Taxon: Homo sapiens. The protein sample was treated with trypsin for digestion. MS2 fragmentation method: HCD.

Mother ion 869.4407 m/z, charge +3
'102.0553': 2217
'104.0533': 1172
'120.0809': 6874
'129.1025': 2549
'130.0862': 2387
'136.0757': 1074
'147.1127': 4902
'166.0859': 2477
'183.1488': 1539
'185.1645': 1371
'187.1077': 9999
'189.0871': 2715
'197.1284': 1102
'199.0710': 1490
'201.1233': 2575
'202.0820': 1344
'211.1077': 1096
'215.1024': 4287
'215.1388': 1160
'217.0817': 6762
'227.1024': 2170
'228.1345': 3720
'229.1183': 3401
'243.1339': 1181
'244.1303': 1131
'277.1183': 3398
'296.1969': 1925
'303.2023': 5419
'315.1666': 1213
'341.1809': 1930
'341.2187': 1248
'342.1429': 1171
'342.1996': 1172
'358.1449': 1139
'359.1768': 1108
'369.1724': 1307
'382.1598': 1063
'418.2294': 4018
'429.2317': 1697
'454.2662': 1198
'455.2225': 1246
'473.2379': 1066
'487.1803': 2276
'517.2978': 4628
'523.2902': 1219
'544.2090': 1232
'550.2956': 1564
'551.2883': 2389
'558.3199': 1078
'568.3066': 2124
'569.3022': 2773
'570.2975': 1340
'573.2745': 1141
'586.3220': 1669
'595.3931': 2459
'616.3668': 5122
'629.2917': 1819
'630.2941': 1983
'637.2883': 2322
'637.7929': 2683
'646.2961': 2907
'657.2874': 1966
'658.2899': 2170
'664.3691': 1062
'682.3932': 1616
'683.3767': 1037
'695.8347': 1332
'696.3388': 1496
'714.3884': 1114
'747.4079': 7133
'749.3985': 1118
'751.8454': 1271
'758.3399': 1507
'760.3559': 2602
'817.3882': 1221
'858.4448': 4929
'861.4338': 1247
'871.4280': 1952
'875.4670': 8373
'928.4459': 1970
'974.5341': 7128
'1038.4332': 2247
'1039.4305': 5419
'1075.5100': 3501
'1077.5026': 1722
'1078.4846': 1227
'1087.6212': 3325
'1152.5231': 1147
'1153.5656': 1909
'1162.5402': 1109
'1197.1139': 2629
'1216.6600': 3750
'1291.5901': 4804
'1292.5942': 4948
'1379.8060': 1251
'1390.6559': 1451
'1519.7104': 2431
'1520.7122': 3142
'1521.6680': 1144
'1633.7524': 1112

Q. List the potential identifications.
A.
* DVSNADRLGFSEVELVQMVVDGVK	near certain, 99%

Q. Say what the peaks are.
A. a2+ 187.1077; y8+ 875.4670; y7+ 747.4079; y9+ 974.5341; immonium F 120.0809; internal-SE 217.0817; y3+ 303.2023; y6+ 616.3668; b12+ M+1 1292.5942; y8-NH3+ 858.4448; y1+ 147.1127; b12+ 1291.5901; y5+ 517.2978; b2+ 215.1024; y4+ 418.2294; y11+ 1216.6600; internal-VQ 228.1345; b10+ 1075.5100; internal-EV 229.1183; y10+ 1087.6212; b14+ M+1 1520.7122; b12++ 646.2961; internal-SE-CO 189.0871; b12-NH3++ 637.7929; b14++ 760.3559; internal-EV-CO 201.1233; y1-H2O+ 129.1025; b14+ 1519.7104; y1-NH3+ 130.0862; b12-H2O++ 637.2883; immonium E 102.0553; b9+ 928.4459; b8+ 871.4280; y8-H2O++ 429.2317; b7+ 758.3399; b13++ M+1 696.3388; internal-SE-H2O 199.0710; b13+ 1390.6559; internal-SN 202.0820; b13++ 695.8347; b14-NH3++ 751.8454; internal-LVQ 341.2187; internal-EL 243.1339; immonium M 104.0533; internal-VEL 342.1996; internal-EL-CO 215.1388; b11+ 1162.5402; internal-VQM 359.1768; internal-EV-H2O 211.1077

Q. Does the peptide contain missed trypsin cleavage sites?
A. Total missed: 1 (after R7).

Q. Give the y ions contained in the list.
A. y1, y3, y4, y5, y6, y7, y8, y9, y10 and y11.